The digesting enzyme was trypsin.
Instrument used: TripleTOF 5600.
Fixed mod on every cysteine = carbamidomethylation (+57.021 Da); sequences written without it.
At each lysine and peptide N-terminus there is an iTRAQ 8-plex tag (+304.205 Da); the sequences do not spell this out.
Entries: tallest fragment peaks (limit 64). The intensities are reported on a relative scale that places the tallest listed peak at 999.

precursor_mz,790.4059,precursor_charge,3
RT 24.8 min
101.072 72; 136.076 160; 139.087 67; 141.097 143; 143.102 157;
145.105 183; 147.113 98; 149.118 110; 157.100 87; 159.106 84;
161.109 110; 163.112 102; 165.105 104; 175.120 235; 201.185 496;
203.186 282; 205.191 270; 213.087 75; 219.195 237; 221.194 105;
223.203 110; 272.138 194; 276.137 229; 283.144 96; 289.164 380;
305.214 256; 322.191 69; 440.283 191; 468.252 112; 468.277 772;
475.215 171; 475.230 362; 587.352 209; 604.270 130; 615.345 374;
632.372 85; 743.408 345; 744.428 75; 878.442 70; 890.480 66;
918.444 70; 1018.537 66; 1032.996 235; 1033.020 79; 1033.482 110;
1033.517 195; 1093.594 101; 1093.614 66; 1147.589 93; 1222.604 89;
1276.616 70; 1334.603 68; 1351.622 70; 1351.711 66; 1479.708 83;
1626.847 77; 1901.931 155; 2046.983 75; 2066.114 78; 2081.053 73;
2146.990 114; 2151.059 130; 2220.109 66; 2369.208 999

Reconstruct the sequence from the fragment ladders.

Precursor m/z 790.4059 at 3+ works out to 2368.196 Da neutral mass.

Stepping through the y ions from the C-terminus, beginning from water plus a proton (19.018):
y1 175.120: +156.102 = R
y2 289.164: +114.044 = N
y? 475.230: +186.066 = a gap that could be W, or A + D, or E + G
y? 604.270: +129.040 = E
y? 1093.594: +489.324 = a gap that could be G + K(+304.21)
y? 1901.931: +808.337 = an unresolved gap
Between the last y ion and the whole peptide (MH+): 467.27 = Y with the terminal +304.21

b-ion series, N-terminus onward, starting at 1.007 (a proton):
b1 468.277: +467.270 = Y with the terminal +304.21
b2 615.345: +147.068 = F
b3 743.408: +128.063 = Q
b4 890.480: +147.072 = F
b5 1018.537: +128.057 = Q
b6 1147.589: +129.052 = E
b7 1276.616: +129.027 = E
b? 2081.053: +804.437 = an unresolved gap
Remaining mass between the last b ion and MH+ - H2O: 270.14 = a gap that could be N + R

The steps fix YFQFQEE[489.324]E[186.066]NR, where a mass stands for residues that they leave open.

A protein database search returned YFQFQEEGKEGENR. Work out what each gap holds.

GK(itraq8) accounts for the 489.324 gap (calc. 489.322).
GE accounts for the 186.066 gap (calc. 186.064).
Total: 2368.191 Da calculated, 2368.196 Da from the precursor.

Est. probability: 0.99
Ions assigned: y1 = 175.120, y2 = 289.164, y4 = 475.230, y5 = 604.270, y7 = 1093.594, y10 = 1479.708, y13 = 1901.931, b1 = 468.277, b2 = 615.345, b3 = 743.408, b4 = 890.480, b5 = 1018.537, b6 = 1147.589, b7 = 1276.616, b12 = 2081.053, y2-NH3 = 272.138, a1 = 440.283, a2 = 587.352, prec = 2369.208, imm Q = 101.072, imm Y = 136.076, intact tag = 305.214